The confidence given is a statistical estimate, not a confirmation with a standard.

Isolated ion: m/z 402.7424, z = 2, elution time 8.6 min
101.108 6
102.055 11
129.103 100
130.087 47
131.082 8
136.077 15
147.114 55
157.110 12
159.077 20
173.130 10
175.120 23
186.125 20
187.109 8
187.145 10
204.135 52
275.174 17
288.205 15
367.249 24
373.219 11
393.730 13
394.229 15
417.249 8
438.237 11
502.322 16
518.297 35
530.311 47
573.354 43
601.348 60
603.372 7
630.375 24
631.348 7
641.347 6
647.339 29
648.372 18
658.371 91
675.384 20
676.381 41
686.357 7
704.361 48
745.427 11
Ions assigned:
101.11 → imm. K
129.10 → y1-H2O
130.09 → y1-NH3
136.08 → imm. Y
147.11 → y1
186.13 → y2-H2O
187.11 → y2-NH3
204.14 → y2
275.17 → y3
367.25 → b3
394.23 → p-NH3++
438.24 → y4
530.31 → b4
573.35 → a5
601.35 → b5
630.38 → a6
631.35 → y6-NH3
641.35 → b6-NH3
648.37 → y6
658.37 → b6
Interpretation: RPIYAGK (high, 99%)
Mods: none | Error: +6.1 ppm | Explained intensity: 65% | Bonds covered: 5 of 6 | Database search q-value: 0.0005 | Measured neutral mass: 803.470 Da | Specificity: one end was not made by the enzyme

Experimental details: The biological material was derived from Desulfofundulus sp. TPOSR. Sample conditions: strain: TPOSR (DSM 110707); genome: GCF_011393055.1; material: cells; treatment: methanol (20 mM) as electron donor; time: mid-exponential phase. Proteolysis was carried out with trypsin. These are HCD spectra acquired on Orbitrap Exploris 480.